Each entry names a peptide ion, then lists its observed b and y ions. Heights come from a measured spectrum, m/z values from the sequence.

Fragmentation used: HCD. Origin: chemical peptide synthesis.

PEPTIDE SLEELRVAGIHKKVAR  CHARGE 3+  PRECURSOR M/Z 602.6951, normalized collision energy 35
175.119	34	y1
201.123	28	b2
246.156	8	y2
301.211	9	y5(2+)
330.166	5	b3
345.224	27	y3
364.701	1	b6(2+)
369.740	58	y6(2+)
426.282	2	y7(2+)
454.793	5	y8(2+)
459.209	4	b4
473.319	100	y4
478.264	2	b9(2+)
490.312	4	y9(2+)
539.846	5	y10(2+)
601.414	100	y5
617.896	5	y11(2+)
667.383	22	b12(2+)
674.438	25	y12(2+)
728.394	6	b6
731.430	4	b13(2+)
738.473	22	y6
738.960	23	y13(2+)
780.965	1	b14(2+)
803.481	77	y14(2+)
816.483	3	b15(2+)
827.462	2	b7
860.023	6	y15(2+)
898.499	3	b8
908.579	6	y8
955.521	29	b9
979.616	5	y9
1068.605	39	b10
1078.684	3	y10
1205.664	7	b11

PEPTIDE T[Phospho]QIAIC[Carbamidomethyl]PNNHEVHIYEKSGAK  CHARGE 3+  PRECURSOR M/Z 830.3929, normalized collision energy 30
147.113	6	y1
275.171	4	y3
310.080	8	b2
362.203	13	y4
423.164	6	b3
490.298	5	y5
619.341	4	y6
756.384	6	y13(2+)
782.404	25	y7
861.932	90	y15(2+)
895.488	11	y8
941.947	76	y16(2+)
998.489	46	y17(2+)
1032.547	20	y9
1034.007	100	y18(2+)
1090.549	34	y19(2+)
1154.579	6	y20(2+)

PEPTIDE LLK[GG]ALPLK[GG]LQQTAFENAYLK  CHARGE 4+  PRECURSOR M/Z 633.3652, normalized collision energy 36
147.113	31	y1
227.175	63	b2
260.197	37	y2
327.221	3	b5(2+)
375.747	7	b6(2+)
423.260	40	y3
442.729	6	y7(2+)
469.313	46	b3
494.297	17	y4
540.350	62	b4
608.340	49	y5
653.434	100	b5
737.383	56	y6
750.487	9	b6
834.441	5	y13(2+)
863.571	8	b7
884.451	98	y7
939.510	5	y15(2+)
955.488	43	y8
1056.536	23	y9
1105.709	5	b8
1184.595	5	y10
1425.737	6	y12

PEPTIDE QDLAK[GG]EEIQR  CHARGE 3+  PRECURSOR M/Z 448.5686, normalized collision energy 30
175.119	58	y1
208.634	6	y3(2+)
244.093	15	b2
303.178	59	y2
357.177	9	b3
416.262	86	y3
428.214	8	b4
458.746	21	y6(2+)
494.265	13	y7(2+)
545.304	93	y4
550.807	4	y8(2+)
674.347	100	y5
916.485	7	y6
987.522	5	y7

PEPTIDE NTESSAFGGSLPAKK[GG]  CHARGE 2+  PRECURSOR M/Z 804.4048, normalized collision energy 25
216.098	29	b2
261.156	21	y1
345.140	6	b3
389.251	20	y2
432.173	12	b4
460.288	6	y3
557.341	100	y4
590.242	11	b6
670.425	12	y5
696.859	12	y13(2+)
737.310	10	b7
747.383	18	y14(2+)
757.457	14	y6
814.478	24	y7
871.500	90	y8
938.385	8	b10
1018.568	77	y9
1051.469	11	b11
1089.605	28	y10
1176.637	28	y11
1263.669	42	y12
1392.712	11	y13

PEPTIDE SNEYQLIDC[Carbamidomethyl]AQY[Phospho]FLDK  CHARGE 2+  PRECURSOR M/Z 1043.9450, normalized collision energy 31
147.113	6	y1
202.082	38	b2
262.140	8	y2
331.125	64	b3
375.224	7	y3
494.188	17	b4
522.292	20	y4
622.247	14	b5
735.331	29	b6
765.322	28	y5
848.415	5	b7
893.380	7	y6
964.418	16	y7
1124.448	30	y8
1239.475	100	y9
1352.559	50	y10
1465.643	40	y11

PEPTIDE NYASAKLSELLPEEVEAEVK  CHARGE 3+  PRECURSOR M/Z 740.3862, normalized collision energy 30
147.113	5	y1
246.181	8	y2
375.224	1	y3
446.261	7	y4
482.740	3	b9(2+)
515.259	89	y9(2+)
539.282	5	b10(2+)
571.801	7	y10(2+)
575.304	8	y5
635.315	7	b6
674.372	9	y6
748.399	8	b7
803.415	17	y7
835.431	3	b8
932.457	14	y8
964.473	15	b9
1029.510	100	y9
1077.557	24	b10
1142.594	5	y10
1190.642	10	b11
1255.678	1	y11

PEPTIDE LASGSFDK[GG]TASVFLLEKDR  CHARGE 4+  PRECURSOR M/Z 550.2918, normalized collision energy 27
175.119	9	y1
185.128	34	b2
330.687	4	y5(2+)
387.229	4	y6(2+)
418.241	7	y3
460.764	10	y7(2+)
510.298	4	y8(2+)
545.962	5	y13(3+)
547.283	17	y4
553.814	17	y9(2+)
589.332	23	y10(2+)
594.984	9	y14(3+)
623.995	12	y15(3+)
637.007	4	b17(3+)
639.856	27	y11(2+)
643.002	18	y16(3+)
660.367	24	y5
672.013	100	y17(3+)
695.692	44	y18(3+)
760.925	11	y12(2+)
773.452	11	y6
818.439	10	y13(2+)
891.973	10	y14(2+)
920.520	12	y7

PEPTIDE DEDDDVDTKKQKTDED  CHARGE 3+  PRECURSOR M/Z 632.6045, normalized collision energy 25
134.045	3	y1
245.077	29	b2
360.104	5	b3
475.131	2	b4
546.780	4	y9(2+)
604.294	6	y10(2+)
607.257	1	y5
653.828	5	y11(2+)
711.341	12	y12(2+)
759.850	7	b13(2+)
768.855	21	y13(2+)
817.363	8	b14(2+)
826.368	100	y14(2+)
881.884	4	b15(2+)
890.890	2	y15(2+)

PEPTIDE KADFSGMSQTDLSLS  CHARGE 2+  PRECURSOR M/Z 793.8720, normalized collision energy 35
106.050	13	y1
200.139	13	b2
219.134	77	y2
306.166	10	y3
315.166	32	b3
462.235	26	b4
527.237	26	b10(2+)
549.267	16	b5
584.751	10	b11(2+)
606.288	19	b6
737.329	100	b7
824.361	35	b8
952.419	39	b9
1053.467	23	b10
1168.494	77	b11
1281.578	13	b12
1368.610	16	b13

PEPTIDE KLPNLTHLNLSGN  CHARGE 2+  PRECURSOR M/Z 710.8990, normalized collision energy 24
133.061	15	y1
190.082	9	y2
242.186	48	b2
277.114	23	y3
390.198	12	y4
453.282	3	b4
504.241	14	y5
516.303	26	b9(2+)
566.366	9	b5
572.846	56	b10(2+)
590.309	100	y11(2+)
616.362	61	b11(2+)
617.325	11	y6
644.872	48	b12(2+)
646.852	23	y12(2+)
667.414	9	b6
754.384	17	y7
804.473	12	b7
855.432	12	y8
917.557	14	b8
968.516	5	y9
1031.600	11	b9
1082.559	3	y10
1144.684	14	b10
1179.612	71	y11
1292.696	6	y12

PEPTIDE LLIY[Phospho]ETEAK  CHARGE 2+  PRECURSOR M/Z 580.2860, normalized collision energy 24
147.113	3	y1
218.150	8	y2
227.175	51	b2
340.259	5	b3
347.193	1	y3
448.240	3	y4
467.202	56	y7(2+)
523.744	33	y8(2+)
577.283	5	y5
583.289	2	b4
712.332	1	b5
820.312	39	y6
933.396	100	y7
942.422	2	b7
1046.481	9	y8